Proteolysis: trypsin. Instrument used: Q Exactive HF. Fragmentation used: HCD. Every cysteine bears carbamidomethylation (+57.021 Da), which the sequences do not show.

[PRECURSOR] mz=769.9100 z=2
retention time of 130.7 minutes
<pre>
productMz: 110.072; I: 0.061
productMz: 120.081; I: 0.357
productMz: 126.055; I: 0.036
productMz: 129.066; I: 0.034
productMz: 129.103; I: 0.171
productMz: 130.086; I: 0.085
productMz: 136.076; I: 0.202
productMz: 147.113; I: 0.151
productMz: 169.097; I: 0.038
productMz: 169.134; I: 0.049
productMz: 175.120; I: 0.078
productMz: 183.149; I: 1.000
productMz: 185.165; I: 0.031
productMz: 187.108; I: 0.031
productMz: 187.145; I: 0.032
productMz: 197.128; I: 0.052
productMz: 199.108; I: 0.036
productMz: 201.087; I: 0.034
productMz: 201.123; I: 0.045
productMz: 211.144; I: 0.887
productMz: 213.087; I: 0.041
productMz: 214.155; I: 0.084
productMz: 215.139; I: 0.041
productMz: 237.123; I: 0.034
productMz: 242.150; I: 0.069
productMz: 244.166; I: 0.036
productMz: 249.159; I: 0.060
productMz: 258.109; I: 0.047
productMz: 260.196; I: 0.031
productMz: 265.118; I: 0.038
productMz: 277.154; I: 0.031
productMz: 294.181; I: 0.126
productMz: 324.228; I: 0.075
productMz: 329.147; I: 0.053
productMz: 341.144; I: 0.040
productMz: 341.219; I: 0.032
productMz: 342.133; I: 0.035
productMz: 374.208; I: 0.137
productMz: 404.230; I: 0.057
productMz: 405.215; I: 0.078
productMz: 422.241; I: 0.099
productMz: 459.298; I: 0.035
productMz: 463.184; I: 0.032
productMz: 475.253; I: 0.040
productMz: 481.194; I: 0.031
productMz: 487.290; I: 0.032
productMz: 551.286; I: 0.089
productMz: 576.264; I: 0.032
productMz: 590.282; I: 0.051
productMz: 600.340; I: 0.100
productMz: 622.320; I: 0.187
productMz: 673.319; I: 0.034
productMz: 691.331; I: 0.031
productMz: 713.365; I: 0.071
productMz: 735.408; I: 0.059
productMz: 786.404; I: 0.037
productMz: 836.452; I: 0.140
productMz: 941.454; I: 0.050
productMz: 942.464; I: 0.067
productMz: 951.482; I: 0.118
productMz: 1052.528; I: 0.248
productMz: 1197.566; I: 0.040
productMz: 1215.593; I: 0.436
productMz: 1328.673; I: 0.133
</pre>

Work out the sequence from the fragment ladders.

A precursor at m/z 769.9100 with charge 2+ means a neutral mass of 1537.805 Da.

y series, C-terminal residue first, counted from water plus a proton (19.018):
y1 147.113: +128.095 = K
y2 294.181: +147.068 = F
y3 422.241: +128.060 = Q
y4 551.286: +129.045 = E
y5 622.320: +71.034 = A
y6 735.408: +113.088 = L/I
y7 836.452: +101.044 = T
y8 951.482: +115.030 = D
y9 1052.528: +101.046 = T
y10 1215.593: +163.065 = Y
y11 1328.673: +113.080 = L/I
Delta (MH+ - last y): 210.14 = maybe L/I + P; order not shown

Reading the b ions from the N-terminus, with a proton (1.007) as the start:
b2 211.144: +210.137 = maybe L/I + P; order not shown
b3 324.228: +113.084 = L/I
b4 487.290: +163.062 = Y

Together the steps give <gap 210.137>LYTDTLAEQFK, with each open stretch written as its mass. L stands for leucine or isoleucine, which have the same mass.

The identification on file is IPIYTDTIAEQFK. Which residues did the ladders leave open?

The gap of 210.137 is IP, calculated 210.137.
The whole peptide comes to 1537.803 Da, against 1537.805 measured.

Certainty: secure
Fragment annotation:
* 183.149 = a2
* 211.144 = b2
* 1215.593 = y10
* 120.081 = imm F
* 1052.528 = y9
* 136.076 = imm Y
* 622.320 = y5
* 129.103 = y1-H2O
* 147.113 = y1
* 836.452 = y7
* 374.208 = int PIY
* 1328.673 = y11
* 294.181 = y2
* 951.482 = y8
* 422.241 = y3
* 551.286 = y4
* 130.086 = y1-NH3
* 405.215 = y3-NH3
* 324.228 = b3
* 713.365 = y12++
* 735.408 = y6
* 404.230 = y3-H2O
* 329.147 = int AEQ
* 197.128 = int TI-H2O
* 590.282 = int PIYTD
* 258.109 = int EQ
* 215.139 = int TI
* 475.253 = int PIYT
* 265.118 = int YT
* 786.404 = b7-H2O
* 459.298 = a4
* 201.087 = int AE
* 237.123 = int YT-CO
* 487.290 = b4
* 187.145 = int TI-CO
* 481.194 = int YTDT
* 691.331 = int PIYTDT
* 277.154 = y2-NH3